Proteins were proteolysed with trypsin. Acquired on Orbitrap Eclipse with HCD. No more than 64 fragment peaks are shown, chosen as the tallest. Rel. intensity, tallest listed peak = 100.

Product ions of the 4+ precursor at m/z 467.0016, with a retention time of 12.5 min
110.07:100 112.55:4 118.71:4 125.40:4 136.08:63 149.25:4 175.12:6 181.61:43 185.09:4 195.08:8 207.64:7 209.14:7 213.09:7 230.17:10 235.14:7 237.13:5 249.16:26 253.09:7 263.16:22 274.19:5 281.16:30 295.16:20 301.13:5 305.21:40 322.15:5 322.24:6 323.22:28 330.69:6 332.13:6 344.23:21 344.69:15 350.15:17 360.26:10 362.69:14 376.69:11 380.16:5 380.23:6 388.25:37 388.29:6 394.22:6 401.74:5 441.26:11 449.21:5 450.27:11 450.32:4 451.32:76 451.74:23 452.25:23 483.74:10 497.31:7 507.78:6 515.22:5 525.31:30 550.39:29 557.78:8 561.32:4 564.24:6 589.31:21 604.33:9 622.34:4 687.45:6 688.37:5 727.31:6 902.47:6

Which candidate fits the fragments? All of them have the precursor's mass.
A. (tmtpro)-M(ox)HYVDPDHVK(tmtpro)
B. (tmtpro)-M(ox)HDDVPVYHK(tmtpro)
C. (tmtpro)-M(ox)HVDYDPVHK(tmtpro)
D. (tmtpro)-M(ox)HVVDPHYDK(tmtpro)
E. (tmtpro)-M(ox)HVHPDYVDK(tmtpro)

(tmtpro)-M(ox)HYVDPDHVK(tmtpro), choice A. b and y ions matched to peaks: 12 for A, 5 for B, 10 for C, 9 for D and 6 for E.

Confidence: very high
Assigned peaks: H immonium at 110.07; y1+ at 451.32; Y immonium at 136.08; whole tag at 305.21; b2-CH4SO+ at 525.31; y2+ at 550.39; b1+ at 452.25; y3++ at 344.23; b2+ at 589.31; b2++ at 295.16; int PDH at 350.15; y5-H2O++ at 441.26; y5++ at 450.27; b3++ at 376.69; b5++ at 483.74; int DP at 213.09; int HV-CO at 209.14; int DH at 253.09; y6++ at 507.78; y3+ at 687.45; b5-CH4SO+ at 902.47; int HV at 237.13; y4++ at 401.74; int HYVD at 515.22; int HY at 301.13; b3-CH4SO+ at 688.37; int PDHV at 449.21; precursor+++ at 622.34; a2+ at 561.32; int DP-CO at 185.09